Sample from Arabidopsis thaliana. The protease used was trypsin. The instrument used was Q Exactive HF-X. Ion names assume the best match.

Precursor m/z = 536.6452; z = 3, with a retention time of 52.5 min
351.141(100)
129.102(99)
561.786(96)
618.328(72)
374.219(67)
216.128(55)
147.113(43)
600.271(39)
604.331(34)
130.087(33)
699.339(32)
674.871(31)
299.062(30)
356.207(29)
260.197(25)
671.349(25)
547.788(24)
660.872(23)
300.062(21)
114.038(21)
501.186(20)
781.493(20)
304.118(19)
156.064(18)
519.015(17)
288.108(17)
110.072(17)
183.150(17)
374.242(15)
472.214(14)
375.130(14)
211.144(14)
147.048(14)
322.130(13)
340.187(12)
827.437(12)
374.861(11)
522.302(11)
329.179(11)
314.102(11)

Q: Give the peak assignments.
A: {"y1-H2O": 129.102, "b10(2+)": 561.786, "b11(2+)": 618.328, "y1": 147.113, "b5": 600.271, "y1-NH3": 130.087, "b6": 699.339, "b12(2+)": 674.871, "y2": 260.197, "a6": 671.349, "y7": 781.493, "imm. H": 110.072, "b4": 472.214, "b7": 827.437}

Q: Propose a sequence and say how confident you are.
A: [Acetyl]-ASRDQVKASHILIK
Certainty: 99%

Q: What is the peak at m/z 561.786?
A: The peak at m/z 561.786 is the ion b10(2+), which here means the first 10 residues (ASRDQVKASH), charge 2+.

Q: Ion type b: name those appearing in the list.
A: b4, b5, b6, b7, b10, b11 and b12.

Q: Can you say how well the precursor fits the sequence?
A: Since the calculated m/z is 536.6458, the error works out to -1.1 ppm.

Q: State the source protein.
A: Peptidyl-prolyl cis-trans isomerase Pin1 (PIN1, Q9SL42), residues 2 to 15.